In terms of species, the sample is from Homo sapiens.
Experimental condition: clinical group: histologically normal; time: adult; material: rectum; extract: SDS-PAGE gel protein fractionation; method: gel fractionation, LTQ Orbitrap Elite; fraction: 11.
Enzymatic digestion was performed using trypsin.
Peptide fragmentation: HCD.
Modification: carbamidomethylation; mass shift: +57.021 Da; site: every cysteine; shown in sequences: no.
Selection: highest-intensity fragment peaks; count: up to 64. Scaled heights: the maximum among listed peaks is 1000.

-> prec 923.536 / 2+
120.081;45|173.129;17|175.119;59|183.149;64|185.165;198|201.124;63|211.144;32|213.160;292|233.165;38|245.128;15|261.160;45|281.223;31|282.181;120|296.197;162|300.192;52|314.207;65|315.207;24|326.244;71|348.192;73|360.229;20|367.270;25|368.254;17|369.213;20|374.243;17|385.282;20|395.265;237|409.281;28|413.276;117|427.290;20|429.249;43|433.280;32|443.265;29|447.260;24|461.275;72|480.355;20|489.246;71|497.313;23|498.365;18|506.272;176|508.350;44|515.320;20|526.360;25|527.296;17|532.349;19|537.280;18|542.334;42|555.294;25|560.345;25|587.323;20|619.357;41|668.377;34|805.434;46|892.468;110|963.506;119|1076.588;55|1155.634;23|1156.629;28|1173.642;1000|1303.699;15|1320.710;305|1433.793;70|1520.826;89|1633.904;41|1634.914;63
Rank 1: IVLSLFPIASWLPAYR
Assignment confidence: 99%
Modified residues: none
Chemical formula: C92H140N20O20
Theoretical neutral mass: 1845.0553 Da
Backbone bonds with an ion: 12 of 15
Source protein: Chloride anion exchanger (SLC26A3, P40879)
Taxon: Homo sapiens
Assigned peaks: y10 = 1173.64, y11 = 1320.71, b2 = 213.16, b4-H2O = 395.27, a2 = 185.17, y4 = 506.27, internal LSL-H2O = 296.20, internal PIA = 282.18, y8 = 963.51, b4 = 413.28, y7 = 892.47, y13 = 1520.83, internal SLF = 348.19, internal LSLF = 461.28, y4-NH3 = 489.25, b3 = 326.24, y12 = 1433.79, internal LSL = 314.21, internal PI-CO = 183.15, y14+i = 1634.91, internal LS = 201.12, y1 = 175.12, y9 = 1076.59, internal VLS = 300.19, y6 = 805.43, internal LF = 261.16, imm F = 120.08, b5-H2O = 508.35, internal FPIA = 429.25, y14 = 1633.90, y5 = 619.36, internal LF-CO = 233.17, internal PIASWL = 668.38, internal PI = 211.14, y10-H2O+i = 1156.63, b5 = 526.36, internal PIASW = 555.29, y10-H2O = 1155.63, internal PIAS = 369.21, y10²⁺ = 587.32, a4 = 385.28, a5 = 498.37, internal LS-CO = 173.13, internal FP = 245.13